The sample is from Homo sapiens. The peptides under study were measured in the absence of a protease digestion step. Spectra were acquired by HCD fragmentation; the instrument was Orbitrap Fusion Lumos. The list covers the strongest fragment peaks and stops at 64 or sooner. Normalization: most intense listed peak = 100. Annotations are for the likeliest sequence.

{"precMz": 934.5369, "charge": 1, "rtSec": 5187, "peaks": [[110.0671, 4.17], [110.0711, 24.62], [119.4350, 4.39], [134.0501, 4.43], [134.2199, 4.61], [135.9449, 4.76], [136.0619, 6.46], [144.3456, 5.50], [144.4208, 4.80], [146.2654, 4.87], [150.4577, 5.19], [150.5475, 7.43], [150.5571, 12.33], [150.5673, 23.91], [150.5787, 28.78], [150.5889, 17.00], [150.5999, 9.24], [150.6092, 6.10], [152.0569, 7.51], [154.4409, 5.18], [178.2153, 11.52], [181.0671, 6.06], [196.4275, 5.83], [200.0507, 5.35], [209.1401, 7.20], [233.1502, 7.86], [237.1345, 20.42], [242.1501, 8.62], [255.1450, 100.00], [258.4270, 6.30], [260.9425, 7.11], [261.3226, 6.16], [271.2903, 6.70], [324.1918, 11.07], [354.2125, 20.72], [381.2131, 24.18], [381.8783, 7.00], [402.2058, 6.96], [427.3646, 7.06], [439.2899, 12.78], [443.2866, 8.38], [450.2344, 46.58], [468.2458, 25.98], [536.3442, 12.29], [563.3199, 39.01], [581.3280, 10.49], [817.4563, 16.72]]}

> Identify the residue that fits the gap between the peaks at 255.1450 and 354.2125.
That is a gap of 99.0675, so it matches valine (V) (residue mass 99.0684).

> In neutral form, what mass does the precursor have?
Taking the proton mass 1.00728 off the m/z and then multiplying by 1 gives 933.530 Da.

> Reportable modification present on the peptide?
Yes, the peptide bears cyclisation to pyroglutamate on the N-terminus.

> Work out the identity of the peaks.
110.07 (H immonium), 237.13 (y2-H2O), 255.15 (y2), 324.19 (b3), 354.21 (y3), 381.21 (b4), 450.23 (b5-H2O), 468.25 (b5), 563.32 (b6-H2O), 581.33 (b6), 817.46 (b8)

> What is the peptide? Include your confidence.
{"[Gln->pyro-Glu]-QVLGSLVHV": "99%"}

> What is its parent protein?
Cocaine esterase (CES2, O00748), residues 40 to 48.

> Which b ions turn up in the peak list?
b3, b4, b5, b6 and b8.